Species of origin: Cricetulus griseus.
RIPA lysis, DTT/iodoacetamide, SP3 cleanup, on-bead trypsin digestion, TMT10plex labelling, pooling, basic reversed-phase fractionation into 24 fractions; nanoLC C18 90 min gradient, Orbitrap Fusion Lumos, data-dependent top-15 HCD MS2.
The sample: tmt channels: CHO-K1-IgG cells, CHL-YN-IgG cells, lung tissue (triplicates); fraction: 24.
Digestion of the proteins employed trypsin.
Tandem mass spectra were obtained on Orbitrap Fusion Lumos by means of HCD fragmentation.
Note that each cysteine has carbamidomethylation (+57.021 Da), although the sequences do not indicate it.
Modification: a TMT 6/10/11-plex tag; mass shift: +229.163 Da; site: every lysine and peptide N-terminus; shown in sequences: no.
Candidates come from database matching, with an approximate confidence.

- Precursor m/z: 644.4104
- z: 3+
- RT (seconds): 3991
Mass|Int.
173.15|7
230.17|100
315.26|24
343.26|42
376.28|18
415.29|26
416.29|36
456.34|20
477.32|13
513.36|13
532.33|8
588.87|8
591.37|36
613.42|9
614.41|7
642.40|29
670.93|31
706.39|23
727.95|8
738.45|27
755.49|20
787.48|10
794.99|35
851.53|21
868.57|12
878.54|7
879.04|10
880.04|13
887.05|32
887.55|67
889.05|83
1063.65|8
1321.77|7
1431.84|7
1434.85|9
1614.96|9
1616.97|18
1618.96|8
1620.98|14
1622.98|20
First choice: LLGELLKDNTK
Confidence in the match: 99%
Alternative assignments: none
Mods: only the fixed ones
Elemental formula: C79[13C]12H158N17[15N]3O24
Calculated monoisotopic mass: 1930.2071 Da
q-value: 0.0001
Precursor neutral mass: 1930.209 Da
Explained peaks: 230.17 -> intact tag, 343.26 -> b1+, 591.37 -> y3+, 794.99 -> y10++, 670.93 -> b8++, 642.40 -> b4+, 738.45 -> y9++, 315.26 -> a1+, 706.39 -> y4+, 456.34 -> b2+, 755.49 -> b5+, 376.28 -> y1+, 477.32 -> y2+, 513.36 -> b3+, 868.57 -> b6+, 613.42 -> b7++, 1063.65 -> y5+, 588.87 -> y6++, 532.33 -> y5++, 727.95 -> b9++, 614.41 -> a4+